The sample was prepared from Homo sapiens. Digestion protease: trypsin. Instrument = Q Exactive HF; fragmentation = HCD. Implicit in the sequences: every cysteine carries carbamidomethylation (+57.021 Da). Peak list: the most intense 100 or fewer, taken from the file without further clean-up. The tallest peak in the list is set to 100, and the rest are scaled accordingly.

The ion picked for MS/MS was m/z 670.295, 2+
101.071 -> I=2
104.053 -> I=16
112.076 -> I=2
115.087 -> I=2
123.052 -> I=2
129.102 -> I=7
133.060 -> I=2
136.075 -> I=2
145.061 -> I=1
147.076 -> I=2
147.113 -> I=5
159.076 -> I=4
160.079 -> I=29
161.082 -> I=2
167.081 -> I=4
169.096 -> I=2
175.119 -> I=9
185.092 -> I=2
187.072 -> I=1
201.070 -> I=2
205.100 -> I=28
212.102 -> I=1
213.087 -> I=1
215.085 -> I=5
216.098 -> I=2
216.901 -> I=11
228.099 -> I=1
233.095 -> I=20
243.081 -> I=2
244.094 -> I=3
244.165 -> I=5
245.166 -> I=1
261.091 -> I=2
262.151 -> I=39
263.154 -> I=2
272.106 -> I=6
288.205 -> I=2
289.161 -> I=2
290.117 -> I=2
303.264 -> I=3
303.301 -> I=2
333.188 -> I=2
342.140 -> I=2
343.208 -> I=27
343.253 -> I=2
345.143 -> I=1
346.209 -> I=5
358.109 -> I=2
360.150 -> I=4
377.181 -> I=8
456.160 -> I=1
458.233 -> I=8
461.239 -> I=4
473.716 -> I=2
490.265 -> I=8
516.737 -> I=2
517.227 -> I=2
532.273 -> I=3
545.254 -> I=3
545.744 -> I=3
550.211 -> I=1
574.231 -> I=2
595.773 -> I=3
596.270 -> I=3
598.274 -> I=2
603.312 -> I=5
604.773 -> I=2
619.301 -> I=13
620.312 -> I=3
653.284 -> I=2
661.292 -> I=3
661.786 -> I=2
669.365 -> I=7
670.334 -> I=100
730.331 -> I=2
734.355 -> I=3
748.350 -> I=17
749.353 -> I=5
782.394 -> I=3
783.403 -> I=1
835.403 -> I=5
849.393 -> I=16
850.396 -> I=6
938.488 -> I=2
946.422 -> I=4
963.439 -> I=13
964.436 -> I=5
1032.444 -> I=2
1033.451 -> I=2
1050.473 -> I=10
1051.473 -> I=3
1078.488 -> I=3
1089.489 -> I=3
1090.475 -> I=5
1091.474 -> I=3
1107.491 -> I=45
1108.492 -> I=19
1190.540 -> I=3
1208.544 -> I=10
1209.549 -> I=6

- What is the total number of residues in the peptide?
  The peptide is 12 residues long.

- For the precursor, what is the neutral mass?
  M = (m/z − 1.00728) × 2 = 1338.575 Da.

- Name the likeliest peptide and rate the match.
  - MTGSNTEEIDSR | 99%

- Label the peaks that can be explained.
  M immonium at 104.053; GS internal at 145.061; TG internal at 159.076; y1 at 175.119; a2 at 205.100; b2-H2O at 215.085; NT internal at 216.098; b2 at 233.095; y2 at 262.151; y2 isotope at 263.154; b3-H2O at 272.106; b3 at 290.117; NTE internal at 345.143; y3-NH3 at 360.150; y3 at 377.181; y8-NH3^2+ at 473.716; y4 at 490.265; y9-H2O^2+ at 516.737; y9-NH3^2+ at 517.227; b6-H2O at 574.231; y11-H2O^2+ at 595.773; y11-H2O^2+ isotope at 596.270; y11^2+ at 604.773; y5 at 619.301; prec-H2O^2+ at 661.292; y6-H2O at 730.331; y6 at 748.350; y6 isotope at 749.353; y7 at 849.393; y7 isotope at 850.396; y8-NH3 at 946.422; y8 at 963.439; y8 isotope at 964.436; y9-NH3 at 1033.451; y9 at 1050.473; y9 isotope at 1051.473; y10-H2O at 1089.489; y10-NH3 at 1090.475; y10-NH3 isotope at 1091.474; y10 at 1107.491; y10 isotope at 1108.492; y11-H2O at 1190.540; y11 at 1208.544; y11 isotope at 1209.549

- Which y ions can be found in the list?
  y1, y2, y3, y4, y5, y6, y7, y8, y9, y10 and y11.

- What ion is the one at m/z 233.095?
  For m/z 233.095, the assignment is b2: the first 2 residues (MT), charge 1+.

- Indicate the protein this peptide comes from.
  Oxidation resistance protein 1 (OXR1, Q8N573), residues 304 to 315.